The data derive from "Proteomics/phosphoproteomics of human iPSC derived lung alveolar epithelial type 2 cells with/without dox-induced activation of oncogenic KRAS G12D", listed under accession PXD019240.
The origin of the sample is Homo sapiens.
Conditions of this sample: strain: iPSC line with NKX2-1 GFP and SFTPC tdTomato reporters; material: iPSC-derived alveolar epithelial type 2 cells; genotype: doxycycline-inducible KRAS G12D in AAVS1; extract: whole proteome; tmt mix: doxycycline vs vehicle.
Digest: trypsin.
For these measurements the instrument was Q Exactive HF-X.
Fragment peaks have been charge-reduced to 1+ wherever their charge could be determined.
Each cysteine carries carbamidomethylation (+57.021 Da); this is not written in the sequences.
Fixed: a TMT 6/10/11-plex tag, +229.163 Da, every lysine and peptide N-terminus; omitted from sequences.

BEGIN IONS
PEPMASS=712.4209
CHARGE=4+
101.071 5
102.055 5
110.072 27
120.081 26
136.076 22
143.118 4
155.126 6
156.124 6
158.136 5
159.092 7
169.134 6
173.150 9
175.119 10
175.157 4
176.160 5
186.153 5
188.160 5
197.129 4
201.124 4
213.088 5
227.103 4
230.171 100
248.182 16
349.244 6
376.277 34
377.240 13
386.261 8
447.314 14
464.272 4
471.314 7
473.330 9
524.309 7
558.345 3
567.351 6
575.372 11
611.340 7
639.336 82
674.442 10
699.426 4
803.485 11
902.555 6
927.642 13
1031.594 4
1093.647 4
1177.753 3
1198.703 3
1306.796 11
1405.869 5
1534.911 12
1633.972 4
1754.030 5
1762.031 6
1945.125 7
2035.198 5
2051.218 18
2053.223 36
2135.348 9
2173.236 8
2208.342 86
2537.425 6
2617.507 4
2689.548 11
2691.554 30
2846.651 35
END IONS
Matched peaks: [(101.071, "imm Q"), (102.055, "imm E"), (120.081, "imm F"), (213.088, "int DP"), (230.171, "tag ion"), (349.244, "a1"), (376.277, "y1"), (377.240, "b1"), (447.314, "y2"), (524.309, "b2"), (558.345, "y3-NH3"), (575.372, "y3"), (611.340, "a3"), (639.336, "b3"), (674.442, "y4"), (803.485, "y5"), (902.555, "y6"), (1031.594, "y7"), (1093.647, "b5"), (1177.753, "int PKFAFK"), (1754.030, "y11"), (1945.125, "b10"), (2173.236, "b12"), (2208.342, "y13")]
Matches:
1. FFDPKFAFKEVEVQAK, 99%
PTMs: only the fixed ones
Theoretical neutral mass: 2845.6554 Da
Bond coverage: 11 of 15
Species: Homo sapiens
Neutral mass: 2845.654 Da
Order not shown by the fragments: P4-K5, F6-K9